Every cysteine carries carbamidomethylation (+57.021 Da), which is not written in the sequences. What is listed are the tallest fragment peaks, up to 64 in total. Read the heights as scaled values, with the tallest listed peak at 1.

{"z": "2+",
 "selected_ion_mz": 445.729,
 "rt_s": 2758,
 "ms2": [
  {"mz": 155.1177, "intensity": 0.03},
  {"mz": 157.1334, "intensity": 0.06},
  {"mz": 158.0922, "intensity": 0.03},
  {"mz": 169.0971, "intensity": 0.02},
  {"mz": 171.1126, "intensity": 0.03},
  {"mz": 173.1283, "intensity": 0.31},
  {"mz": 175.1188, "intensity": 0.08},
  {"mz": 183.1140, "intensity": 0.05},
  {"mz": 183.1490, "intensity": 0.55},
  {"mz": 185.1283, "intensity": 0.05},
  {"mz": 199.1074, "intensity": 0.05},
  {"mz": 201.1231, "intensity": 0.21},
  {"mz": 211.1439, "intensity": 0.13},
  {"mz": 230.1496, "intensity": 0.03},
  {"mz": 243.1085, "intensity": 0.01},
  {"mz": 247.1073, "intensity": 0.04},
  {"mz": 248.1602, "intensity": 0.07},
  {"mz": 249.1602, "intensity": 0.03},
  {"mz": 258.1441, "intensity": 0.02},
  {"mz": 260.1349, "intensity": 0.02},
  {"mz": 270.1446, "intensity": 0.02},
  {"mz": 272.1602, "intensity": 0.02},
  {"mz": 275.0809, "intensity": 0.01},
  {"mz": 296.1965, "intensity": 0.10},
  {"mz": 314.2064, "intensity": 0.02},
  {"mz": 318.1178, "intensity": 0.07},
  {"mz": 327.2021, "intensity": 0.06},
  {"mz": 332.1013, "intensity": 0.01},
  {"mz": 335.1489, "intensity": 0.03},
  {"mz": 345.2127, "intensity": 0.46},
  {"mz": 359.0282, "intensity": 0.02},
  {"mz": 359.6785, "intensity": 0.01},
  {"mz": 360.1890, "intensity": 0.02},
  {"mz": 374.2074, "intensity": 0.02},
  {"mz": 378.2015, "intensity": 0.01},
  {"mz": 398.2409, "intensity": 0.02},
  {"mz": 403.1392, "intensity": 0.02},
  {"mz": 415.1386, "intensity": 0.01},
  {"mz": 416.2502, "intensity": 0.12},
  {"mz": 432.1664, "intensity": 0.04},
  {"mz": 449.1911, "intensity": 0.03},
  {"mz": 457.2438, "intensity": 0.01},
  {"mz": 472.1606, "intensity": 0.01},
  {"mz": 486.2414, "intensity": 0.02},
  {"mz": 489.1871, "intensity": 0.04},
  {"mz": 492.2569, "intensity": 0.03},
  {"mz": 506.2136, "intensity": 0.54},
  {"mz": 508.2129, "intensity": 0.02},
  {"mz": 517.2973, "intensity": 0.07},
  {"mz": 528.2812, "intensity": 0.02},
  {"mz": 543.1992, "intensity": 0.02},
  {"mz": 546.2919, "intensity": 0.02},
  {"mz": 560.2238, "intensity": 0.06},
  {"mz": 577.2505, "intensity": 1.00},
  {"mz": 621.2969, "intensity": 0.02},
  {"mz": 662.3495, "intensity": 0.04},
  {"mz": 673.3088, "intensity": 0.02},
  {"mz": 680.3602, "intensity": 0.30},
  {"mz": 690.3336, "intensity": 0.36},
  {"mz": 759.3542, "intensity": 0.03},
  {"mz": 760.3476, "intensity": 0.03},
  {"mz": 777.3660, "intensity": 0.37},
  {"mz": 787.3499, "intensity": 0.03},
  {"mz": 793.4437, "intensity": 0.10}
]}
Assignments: 175.1188 y1 +R, 335.1489 y2 +C, 449.1911 y3 +N, 506.2136 y4 +G, 577.2505 y5 +A, 690.3336 y6 +I, 777.3660 y7 +S, 201.1231 b2 +LS, 314.2064 b3 +I, 158.0922 y1-NH3, 432.1664 y3-NH3, 489.1871 y4-NH3, 560.2238 y5-NH3, 673.3088 y6-NH3, 759.3542 y7-H2O, 183.1140 b2-H2O, 296.1965 b3-H2O, 173.1283 a2, 157.1334 int. IA-CO, 185.1283 int. IA, 243.1085 int. AGN, 272.1602 int. SIA, 275.0809 int. NC, 332.1013 int. GNC, 403.1392 int. AGNC
Putative peptide: LSIAGNCR
Probability correct: 0.99
PTMs: only the fixed ones
Chemical formula: C35H63N13O12S
Share of listed intensity explained: 57%
Cleavages seen: 7 of 7
Source protein: NADH-quinone oxidoreductase (nuoG, Q5LPS5)
Organism: Ruegeria pomeroyi
Observed mass: 889.443 Da
Order not fixed by the main ion series: none

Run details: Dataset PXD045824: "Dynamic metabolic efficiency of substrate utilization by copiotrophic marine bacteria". Species listed for the study: Alteromonas macleodii and Ruegeria pomeroyi DSS-3. Conditions of this sample: strain: DSS-3; material: cells; medium: acetate. Protease for the digest: trypsin. MS used: Orbitrap Fusion.